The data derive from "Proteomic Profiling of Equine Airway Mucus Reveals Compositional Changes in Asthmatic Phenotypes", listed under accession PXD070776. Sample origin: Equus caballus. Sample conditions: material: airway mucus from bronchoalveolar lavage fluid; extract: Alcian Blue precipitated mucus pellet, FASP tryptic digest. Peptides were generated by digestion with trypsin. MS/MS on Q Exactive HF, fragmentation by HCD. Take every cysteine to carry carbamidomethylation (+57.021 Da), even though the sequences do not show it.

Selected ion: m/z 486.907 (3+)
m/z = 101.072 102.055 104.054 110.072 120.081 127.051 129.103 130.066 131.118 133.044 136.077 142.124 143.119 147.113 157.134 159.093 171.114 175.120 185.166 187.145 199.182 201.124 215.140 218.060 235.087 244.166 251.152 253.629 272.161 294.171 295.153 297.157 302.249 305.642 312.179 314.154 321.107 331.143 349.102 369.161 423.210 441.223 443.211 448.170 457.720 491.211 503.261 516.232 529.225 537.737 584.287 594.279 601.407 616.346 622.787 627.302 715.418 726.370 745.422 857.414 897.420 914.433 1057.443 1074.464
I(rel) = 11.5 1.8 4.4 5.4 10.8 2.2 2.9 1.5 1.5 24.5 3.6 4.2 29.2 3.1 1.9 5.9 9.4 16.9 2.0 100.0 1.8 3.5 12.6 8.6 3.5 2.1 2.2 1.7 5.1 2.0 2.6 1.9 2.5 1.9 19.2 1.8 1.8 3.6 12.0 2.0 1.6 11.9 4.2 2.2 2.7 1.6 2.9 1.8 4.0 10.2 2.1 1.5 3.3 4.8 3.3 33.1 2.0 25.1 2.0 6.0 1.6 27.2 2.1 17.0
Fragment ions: y1 = 175.12; y2 = 312.18; y3 = 441.22; y4 = 627.30; y4²⁺ = 314.15; y5 = 726.37; y6 = 857.41; y7 = 914.43; y7²⁺ = 457.72; y8 = 1074.46; y8²⁺ = 537.74; y9²⁺ = 594.28; y10²⁺ = 622.79; b2 = 215.14; b3 = 272.16; y2-H2O = 294.17; y2-NH3 = 295.15; y3-H2O = 423.21; y4-NH3²⁺ = 305.64; y8-NH3 = 1057.44; y8-NH3²⁺ = 529.23; b6-H2O = 584.29; a2 = 187.15; a3 = 244.17; int. LG-CO = 143.12; int. LG = 171.11; int. CG = 218.06; int. GLC = 331.14; int. CGM = 349.10; int. CGMV = 448.17; imm. E = 102.06; imm. M = 104.05; imm. H = 110.07; imm. C(cam) = 133.04; imm. W = 159.09
Candidate: TLGLCGMVWEHR
Reliability: 99%
Calculated mass: 1457.6908 Da | Intensity explained: 82% | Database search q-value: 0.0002 | Protein match: Complement factor B (CFB, A0A3Q2IDD2) | Protein's organism: Equus caballus